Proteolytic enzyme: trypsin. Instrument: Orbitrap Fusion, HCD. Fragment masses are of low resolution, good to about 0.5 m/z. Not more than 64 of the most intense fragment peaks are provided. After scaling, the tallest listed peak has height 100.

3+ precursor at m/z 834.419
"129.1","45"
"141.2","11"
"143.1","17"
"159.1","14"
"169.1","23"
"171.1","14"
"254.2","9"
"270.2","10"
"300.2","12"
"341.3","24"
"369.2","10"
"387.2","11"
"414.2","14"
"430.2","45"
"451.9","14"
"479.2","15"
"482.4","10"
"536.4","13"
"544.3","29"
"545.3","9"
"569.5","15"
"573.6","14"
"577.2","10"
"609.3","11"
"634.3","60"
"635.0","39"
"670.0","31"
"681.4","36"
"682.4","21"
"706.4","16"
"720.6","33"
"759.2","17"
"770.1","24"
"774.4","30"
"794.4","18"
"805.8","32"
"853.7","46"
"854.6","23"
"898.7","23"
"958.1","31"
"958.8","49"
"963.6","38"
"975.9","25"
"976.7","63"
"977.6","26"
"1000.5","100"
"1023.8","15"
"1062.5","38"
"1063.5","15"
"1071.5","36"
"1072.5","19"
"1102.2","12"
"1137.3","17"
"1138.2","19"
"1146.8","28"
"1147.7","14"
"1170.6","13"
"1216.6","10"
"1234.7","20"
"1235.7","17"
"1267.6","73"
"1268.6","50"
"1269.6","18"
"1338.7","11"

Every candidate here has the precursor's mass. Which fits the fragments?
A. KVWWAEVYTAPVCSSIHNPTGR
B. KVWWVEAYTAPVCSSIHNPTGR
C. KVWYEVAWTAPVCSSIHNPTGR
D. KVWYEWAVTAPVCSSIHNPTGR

It's D: KVWYEWAVTAPVCSSIHNPTGR.

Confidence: high, 99%
Ions assigned: y4 430.2 | y5 +N 544.3 | y6 +H 681.4 | y6++ 341.3 | y7 +I 794.4 | y10 +CSS 1071.5 | y10++ 536.4 | y11 +V 1170.6 | y12 +P 1267.6 | y12++ 634.3 | y13 +A 1338.7 | y13++ 670.0 | y14++ +T 720.6 | y15++ +V 770.1 | y16++ +A 805.8 | y17++ +W 898.7 | b3 +KVW 414.2 | b4 +Y 577.2 | b5 +E 706.4 | b7++ +WA 482.4 | b8 +V 1062.5 | b10 +TA 1234.7 | b10-H2O 1216.6 | imm(W) 159.1 | y5 13C 545.3 | y6 13C 682.4 | b8 13C 1063.5 | y10 13C 1072.5 | b10 13C 1235.7 | y12 13C 1268.6